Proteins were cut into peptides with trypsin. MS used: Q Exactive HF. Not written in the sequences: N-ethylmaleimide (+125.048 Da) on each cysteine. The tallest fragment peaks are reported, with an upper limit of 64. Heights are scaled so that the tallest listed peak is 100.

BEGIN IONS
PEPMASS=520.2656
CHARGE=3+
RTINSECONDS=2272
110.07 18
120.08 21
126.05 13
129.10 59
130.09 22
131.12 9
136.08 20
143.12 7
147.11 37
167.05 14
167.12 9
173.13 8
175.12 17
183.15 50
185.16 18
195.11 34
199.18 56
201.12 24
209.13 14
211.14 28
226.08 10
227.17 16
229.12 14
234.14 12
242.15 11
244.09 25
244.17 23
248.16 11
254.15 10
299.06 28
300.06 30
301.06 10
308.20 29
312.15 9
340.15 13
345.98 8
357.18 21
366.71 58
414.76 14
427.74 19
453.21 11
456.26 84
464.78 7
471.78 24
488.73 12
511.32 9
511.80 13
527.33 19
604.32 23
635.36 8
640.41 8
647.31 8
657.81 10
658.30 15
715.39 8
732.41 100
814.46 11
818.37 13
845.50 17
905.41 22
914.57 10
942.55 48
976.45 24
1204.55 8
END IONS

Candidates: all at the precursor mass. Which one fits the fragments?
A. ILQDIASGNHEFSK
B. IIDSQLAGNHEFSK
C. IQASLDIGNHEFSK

A
Ion matches (b and y): 10 for A, 5 for B and 5 for C.

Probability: 99%
Assigned peaks:
mz,ion
110.07,immonium H
120.08,immonium F
129.10,y_1-H2O
130.09,y_1-NH3
147.11,y_1
199.18,a_2
227.17,b_2
234.14,y_2
357.18,internal LQD
453.21,y_8^2
488.73,y_9^2
647.31,y_5
657.81,y_12-H2O^2
658.30,y_12-NH3^2
818.37,y_7
905.41,y_8
976.45,y_9
1204.55,y_11